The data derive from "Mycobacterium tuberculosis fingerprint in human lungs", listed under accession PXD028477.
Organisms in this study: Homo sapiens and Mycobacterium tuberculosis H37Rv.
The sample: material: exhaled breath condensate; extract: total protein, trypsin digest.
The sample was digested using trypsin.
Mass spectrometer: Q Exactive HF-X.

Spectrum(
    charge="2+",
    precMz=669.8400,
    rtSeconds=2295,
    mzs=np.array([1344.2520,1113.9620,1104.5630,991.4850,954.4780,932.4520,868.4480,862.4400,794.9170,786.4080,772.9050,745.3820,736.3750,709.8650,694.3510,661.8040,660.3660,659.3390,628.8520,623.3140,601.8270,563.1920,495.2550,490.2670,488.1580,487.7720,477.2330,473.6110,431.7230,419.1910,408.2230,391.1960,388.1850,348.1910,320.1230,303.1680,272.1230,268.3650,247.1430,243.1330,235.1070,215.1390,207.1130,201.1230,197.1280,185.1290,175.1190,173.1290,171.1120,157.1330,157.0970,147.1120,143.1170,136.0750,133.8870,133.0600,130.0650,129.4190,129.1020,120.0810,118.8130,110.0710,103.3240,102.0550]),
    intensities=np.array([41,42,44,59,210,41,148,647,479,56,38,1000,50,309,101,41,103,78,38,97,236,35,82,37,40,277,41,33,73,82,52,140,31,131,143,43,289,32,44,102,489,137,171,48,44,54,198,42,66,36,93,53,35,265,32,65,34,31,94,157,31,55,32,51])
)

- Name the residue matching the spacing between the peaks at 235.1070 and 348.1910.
  It works out to 113.0840, which fits leucine or isoleucine (L/I) (residue mass 113.0841).

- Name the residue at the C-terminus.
  Lysine, K.

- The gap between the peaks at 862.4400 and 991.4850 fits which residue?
  Gap: 129.0450 | Match: glutamate (E) | Residue mass: 129.0426

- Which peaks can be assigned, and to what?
  147.1120	y1
408.2230	y4
495.2550	y5
623.3140	y7
694.3510	y8
862.4400	y10
431.7230	y10^2+
991.4850	y11
1104.5630	y12
235.1070	b2
348.1910	b3
477.2330	b4
129.1020	y1-H2O
391.1960	y4-NH3
207.1130	a2
102.0550	imm E
120.0810	imm F
136.0750	imm Y

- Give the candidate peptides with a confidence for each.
  YALEPAAGASGFGK
Assignment confidence: near certain, 99%

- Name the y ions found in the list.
  y1, y4, y5, y7, y8, y10, y11 and y12.

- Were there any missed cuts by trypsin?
  Zero.

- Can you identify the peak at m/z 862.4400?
  The peak at m/z 862.4400 comes from y10, that is, the last 10 residues (PAAGASGFGK), charge 1+.

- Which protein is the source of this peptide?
  Probable integral membrane protein (Rv0537c, O06403, Mycobacterium tuberculosis), residues 169 to 182.